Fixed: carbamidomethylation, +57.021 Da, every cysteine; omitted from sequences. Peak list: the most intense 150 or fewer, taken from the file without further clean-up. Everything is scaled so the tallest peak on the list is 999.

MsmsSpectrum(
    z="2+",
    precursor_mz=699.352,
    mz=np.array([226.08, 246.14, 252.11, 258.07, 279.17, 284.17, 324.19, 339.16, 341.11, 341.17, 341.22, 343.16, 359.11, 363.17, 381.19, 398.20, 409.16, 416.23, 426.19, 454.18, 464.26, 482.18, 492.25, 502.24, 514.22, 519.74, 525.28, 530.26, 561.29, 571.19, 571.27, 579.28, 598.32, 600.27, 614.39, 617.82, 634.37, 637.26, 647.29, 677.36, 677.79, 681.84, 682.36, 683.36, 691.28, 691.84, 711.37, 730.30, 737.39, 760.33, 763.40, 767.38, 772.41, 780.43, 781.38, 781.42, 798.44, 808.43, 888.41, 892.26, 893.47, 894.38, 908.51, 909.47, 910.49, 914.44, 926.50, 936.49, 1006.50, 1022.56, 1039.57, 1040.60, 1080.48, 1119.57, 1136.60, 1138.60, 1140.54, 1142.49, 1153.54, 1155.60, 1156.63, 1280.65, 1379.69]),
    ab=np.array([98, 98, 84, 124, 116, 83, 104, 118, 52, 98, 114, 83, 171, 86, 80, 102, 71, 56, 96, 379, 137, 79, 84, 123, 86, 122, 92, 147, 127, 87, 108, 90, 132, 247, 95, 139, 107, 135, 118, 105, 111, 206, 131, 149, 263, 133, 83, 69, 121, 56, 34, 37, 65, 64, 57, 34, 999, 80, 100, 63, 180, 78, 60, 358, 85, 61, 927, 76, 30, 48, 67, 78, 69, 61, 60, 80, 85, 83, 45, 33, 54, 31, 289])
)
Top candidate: ENDLQVTSLNHK (90%)
Molecular formula: C58H96N18O22
Theoretical neutral mass: 1396.6947 Da
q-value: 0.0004
Protein match: Dynein axonemal heavy chain 8 (Dnah8, Q91XQ0)
Position in protein: 3726-3737
Precursor neutral mass: 1396.689 Da
Fragment annotation:
y7 798.44
y8 926.50
y8-NH3 909.47
b3 359.11
y5 598.32
y6-NH3 682.36
int. LQV 341.22
b2-H2O 226.08
y2 284.17
y3-NH3 381.19
y9 1039.57
y7-H2O 780.43
y10-H2O 1136.60
b3-H2O 341.11
y9-NH3 1022.56
y7-NH3 781.42

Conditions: Taxonomy: Mus musculus. Sample conditions: material: sperm from caudal epididymis; time: 8 weeks old; multiplexed genotypes: Tmem232 knockout and wild type. The sample was digested using trypsin. Instrument of acquisition: timsTOF Pro. Processing: isotope clusters collapsed and converted to charge 1; other peaks left as measured.